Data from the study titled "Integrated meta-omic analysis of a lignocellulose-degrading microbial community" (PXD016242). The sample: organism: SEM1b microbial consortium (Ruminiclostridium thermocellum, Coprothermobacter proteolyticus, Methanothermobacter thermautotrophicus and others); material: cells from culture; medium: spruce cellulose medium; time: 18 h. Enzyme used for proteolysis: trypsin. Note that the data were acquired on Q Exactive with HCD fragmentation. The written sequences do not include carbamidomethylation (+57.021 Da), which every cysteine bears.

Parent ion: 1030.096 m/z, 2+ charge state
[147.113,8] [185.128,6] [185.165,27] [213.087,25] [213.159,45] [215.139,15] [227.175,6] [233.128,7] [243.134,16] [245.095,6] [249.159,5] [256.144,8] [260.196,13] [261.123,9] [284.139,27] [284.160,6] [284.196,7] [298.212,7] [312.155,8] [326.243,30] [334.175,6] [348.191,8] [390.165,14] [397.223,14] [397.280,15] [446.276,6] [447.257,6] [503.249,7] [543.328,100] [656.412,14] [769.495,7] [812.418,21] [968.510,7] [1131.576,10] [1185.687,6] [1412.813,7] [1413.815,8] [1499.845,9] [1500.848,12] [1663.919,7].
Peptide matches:
#1 VILAYSGGLDTSIIIPWLK, 99%
Modified residues: none; Formula: C99H159N21O26; Calculated mass: 2058.1765 Da; Source protein: Argininosuccinate synthase (argG, A3DBU1); Protein's organism: Acetivibrio thermocellus; Measured neutral mass: 2058.177 Da
Peak annotations:
| m/z | ion |
|---|---|
| 147.113 | y1 |
| 185.128 | internal-LA |
| 185.165 | a2 |
| 213.159 | b2 |
| 227.175 | internal-IL |
| 256.144 | internal-PW-CO |
| 260.196 | y2 |
| 284.139 | internal-PW |
| 298.212 | internal-ILA |
| 326.243 | b3 |
| 348.191 | internal-LAY |
| 397.223 | internal-IPW |
| 397.280 | b4 |
| 446.276 | y3 |
| 543.328 | y4 |
| 656.412 | y5 |
| 769.495 | y6 |
| 1185.687 | y10 |
| 1412.813 | y13 |
| 1413.815 | y13 13C |
| 1499.845 | y14 |
| 1500.848 | y14 13C |